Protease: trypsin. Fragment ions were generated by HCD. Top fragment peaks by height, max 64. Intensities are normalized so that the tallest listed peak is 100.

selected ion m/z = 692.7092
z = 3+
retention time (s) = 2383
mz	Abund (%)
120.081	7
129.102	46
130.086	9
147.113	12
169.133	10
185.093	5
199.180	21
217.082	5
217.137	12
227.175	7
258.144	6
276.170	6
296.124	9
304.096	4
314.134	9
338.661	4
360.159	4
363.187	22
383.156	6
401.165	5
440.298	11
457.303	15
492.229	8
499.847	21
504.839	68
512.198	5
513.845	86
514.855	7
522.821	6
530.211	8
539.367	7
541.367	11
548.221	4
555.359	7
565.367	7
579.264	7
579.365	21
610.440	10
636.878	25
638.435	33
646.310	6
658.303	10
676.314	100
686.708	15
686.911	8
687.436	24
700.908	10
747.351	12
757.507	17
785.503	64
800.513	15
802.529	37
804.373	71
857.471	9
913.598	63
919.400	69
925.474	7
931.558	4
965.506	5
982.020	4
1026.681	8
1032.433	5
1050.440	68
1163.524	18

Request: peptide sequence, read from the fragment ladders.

For precursor m/z 692.7092 and charge 3+: neutral mass 2075.106 Da.

Take water plus a proton (19.018) as the start and read the y series from the C-terminus:
y1 147.113: +128.095 = K
y3 363.187: +216.074 = a gap consistent with D + T, or E + S
y4 492.229: +129.042 = E
y5 579.264: +87.035 = S
y6 676.314: +97.050 = P
y7 747.351: +71.037 = A
y8 804.373: +57.022 = G
y9 919.400: +115.027 = D
y10 1050.440: +131.040 = M
y11 1163.524: +113.084 = L/I
What remains between the final y ion and the whole peptide (MH+)? 912.59 = a gap, left open

In the b series, reading runs from the N-terminus and begins at a proton (1.007):
b2 227.175: +226.168 = maybe L/I + L/I
b4 440.298: +213.123 = a gap consistent with G + R, or N + V
b5 539.367: +99.069 = V
b6 638.435: +99.068 = V
b7 785.503: +147.068 = F
b8 913.598: +128.095 = K
b9 1026.681: +113.083 = L/I

Combined: (226.168 Da)(213.123 Da)VVFKLMDGAPSE(216.074 Da)K. These steps give only the mass of each gap. L = Leu or Ile.

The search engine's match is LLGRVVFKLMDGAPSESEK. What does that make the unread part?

226.168 Da is LL, whose residues add up to 226.168.
213.123 Da is GR, whose residues add up to 213.123.
216.074 Da is SE, whose residues add up to 216.075.
Whole peptide: calculated 2075.109 Da, measured 2075.106.

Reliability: confident
Annotation: y1 at 147.113, y3 at 363.187, y4 at 492.229, y5 at 579.264, y6 at 676.314, y6++ at 338.661, y7 at 747.351, y8 at 804.373, y9 at 919.400, y10 at 1050.440, y11 at 1163.524, y12++ at 646.310, y17++ at 925.474, y18++ at 982.020, b2 at 227.175, b4 at 440.298, b5 at 539.367, b6 at 638.435, b7 at 785.503, b8 at 913.598, b8++ at 457.303, b9 at 1026.681, b9++ at 513.845, b10++ at 579.365, b11++ at 636.878, b13++ at 700.908, b16++ at 857.471, b18++ at 965.506, y1-H2O at 129.102, y1-NH3 at 130.086, y2-H2O at 258.144, y6-H2O at 658.303, y10-H2O at 1032.433, b9-H2O++ at 504.839, a2 at 199.180, a6 at 610.440, a7 at 757.507, precursor-H2O+++ at 686.708, internal PS at 185.093, internal SE at 217.082, internal FK at 276.170, internal PSE-H2O at 296.124, internal MDG at 304.096, internal PSE at 314.134, internal LMD at 360.159, internal PSES at 401.165, internal PSESE at 530.211, immonium F at 120.081